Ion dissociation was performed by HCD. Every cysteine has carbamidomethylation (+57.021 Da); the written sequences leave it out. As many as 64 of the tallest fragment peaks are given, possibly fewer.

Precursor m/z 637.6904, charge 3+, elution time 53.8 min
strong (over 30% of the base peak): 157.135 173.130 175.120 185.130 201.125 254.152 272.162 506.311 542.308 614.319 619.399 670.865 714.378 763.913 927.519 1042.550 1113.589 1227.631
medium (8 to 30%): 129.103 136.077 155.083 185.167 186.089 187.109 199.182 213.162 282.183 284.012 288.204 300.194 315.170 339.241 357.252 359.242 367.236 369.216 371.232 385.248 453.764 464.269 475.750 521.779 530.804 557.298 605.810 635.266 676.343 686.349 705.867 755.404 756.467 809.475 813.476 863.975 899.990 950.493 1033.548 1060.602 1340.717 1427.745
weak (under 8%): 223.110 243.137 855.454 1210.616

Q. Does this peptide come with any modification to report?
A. Nope.

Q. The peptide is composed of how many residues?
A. A total of 18 residues.

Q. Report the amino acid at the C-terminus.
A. That is arginine (R).

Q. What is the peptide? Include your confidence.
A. LASLVSINADNGHLFALR
Estimated confidence: confident

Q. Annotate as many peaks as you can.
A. a2 (157.135); int SL-CO (173.130); y1 (175.120); b2 (185.130); int LV-CO (185.167); int NA (186.089); int VS (187.109); int SL (201.125); int LV (213.162); b3-H2O (254.152); b3 (272.162); int SLV-H2O (282.183); y2 (288.204); int SLV (300.194); int SIN (315.170); a4 (357.252); y3 (359.242); b4-H2O (367.236); int ASLV (371.232); b4 (385.248); y8++ (464.269); y4 (506.311); y9++ (521.779); y10++ (557.298); y11-NH3++ (605.810); y11++ (614.319); y5 (619.399); y12++ (670.865); y13-NH3++ (705.867); y13++ (714.378); y14-NH3++ (755.404); y14++ (763.913); y7 (813.476); y16-NH3++ (855.454); y16++ (863.975); y8 (927.519); y9 (1042.550); y10 (1113.589); y11-NH3 (1210.616); y11 (1227.631); y12 (1340.717); y13 (1427.745)

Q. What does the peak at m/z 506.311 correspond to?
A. It is y4 at m/z 506.311: the last 4 residues (FALR), charge 1+.

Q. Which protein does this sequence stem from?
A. Protocadherin beta-16 (PCDHB16, Q9NRJ7), residues 500 to 517; it is shared, with other genes numbering 7.

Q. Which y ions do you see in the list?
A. y1, y2, y3, y4, y5, y7, y8, y9, y10, y11, y12, y13, y14 and y16.

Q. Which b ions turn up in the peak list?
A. b2, b3 and b4.